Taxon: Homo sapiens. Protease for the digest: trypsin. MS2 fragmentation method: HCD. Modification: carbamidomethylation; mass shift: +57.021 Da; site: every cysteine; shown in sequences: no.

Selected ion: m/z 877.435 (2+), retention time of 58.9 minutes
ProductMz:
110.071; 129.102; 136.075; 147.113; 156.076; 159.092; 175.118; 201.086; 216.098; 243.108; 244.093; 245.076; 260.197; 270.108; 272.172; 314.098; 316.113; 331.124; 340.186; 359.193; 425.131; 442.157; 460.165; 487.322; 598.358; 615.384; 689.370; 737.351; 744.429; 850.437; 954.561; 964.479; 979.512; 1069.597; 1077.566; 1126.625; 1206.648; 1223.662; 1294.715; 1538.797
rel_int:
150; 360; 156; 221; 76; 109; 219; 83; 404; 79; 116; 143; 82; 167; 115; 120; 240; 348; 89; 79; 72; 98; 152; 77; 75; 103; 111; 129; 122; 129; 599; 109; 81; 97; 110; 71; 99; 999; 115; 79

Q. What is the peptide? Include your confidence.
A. {"SQDEAPGDPIQ[+0.9840]QLNLK": 0.95}

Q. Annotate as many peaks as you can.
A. 129.102: y1-H2O, 147.113: y1, 201.086: internal EA, 216.098: b2, 244.093: internal QD, 245.076: internal DE, 260.197: y2, 270.108: internal PGD, 314.098: b3-NH3, 316.113: internal DEA, 331.124: b3, 340.186: internal PIQ[+0.9840], 442.157: b4-H2O, 460.165: b4, 487.322: y4, 598.358: y5-NH3, 615.384: y5, 744.429: y6, 954.561: y8, 1069.597: y9, 1126.625: y10, 1206.648: y11-NH3, 1223.662: y11, 1294.715: y12, 1538.797: y14

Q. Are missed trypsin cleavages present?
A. Count: 0.

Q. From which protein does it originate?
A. Fermitin family homolog 3 (FERMT3, Q86UX7), residues 390 to 405.